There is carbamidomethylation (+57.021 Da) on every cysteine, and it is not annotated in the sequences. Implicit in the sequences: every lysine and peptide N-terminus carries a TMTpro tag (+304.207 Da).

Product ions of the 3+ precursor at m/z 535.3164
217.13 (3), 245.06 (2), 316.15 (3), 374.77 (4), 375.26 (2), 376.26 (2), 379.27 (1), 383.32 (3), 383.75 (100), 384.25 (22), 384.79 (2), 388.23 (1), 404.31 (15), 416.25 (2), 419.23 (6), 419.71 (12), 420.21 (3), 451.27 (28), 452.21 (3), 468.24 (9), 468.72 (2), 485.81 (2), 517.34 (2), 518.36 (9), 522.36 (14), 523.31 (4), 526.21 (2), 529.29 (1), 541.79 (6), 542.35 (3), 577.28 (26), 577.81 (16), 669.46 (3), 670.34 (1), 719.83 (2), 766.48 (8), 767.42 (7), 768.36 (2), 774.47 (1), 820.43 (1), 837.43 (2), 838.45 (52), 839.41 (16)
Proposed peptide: LDSFAPFAK
Match confidence: 99%
PTMs: only the fixed ones | Theoretical neutral mass: 1602.9267 Da | Precursor mass error: +0.4 ppm | Intensity explained: 69% | From protein: Acetolactate synthase (KY5_5671, A0A291QG58) | Neutral mass: 1602.927 Da
Identified fragments:
ion	m/z
y4++	383.75
b5	838.45
y1	451.27
b8++	577.28
b5 iso1	839.41
y2	522.36
b6++	468.24
y4	766.48
y5++	419.23
b7++	541.79
y4-H2O++	374.77
y2 iso1	523.31
y1 iso1	452.21
y3	669.46
y3 iso1	670.34

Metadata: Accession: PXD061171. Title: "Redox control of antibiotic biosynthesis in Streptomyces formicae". Species of origin: Streptomyces formicae. The sample: material: whole-cell biomass; medium: SFM agar; time: 5 days growth. The protease here was trypsin. Spectra from Orbitrap Eclipse, fragmentation method CID. Fragments were measured at unit resolution, so match them within 0.5 m/z.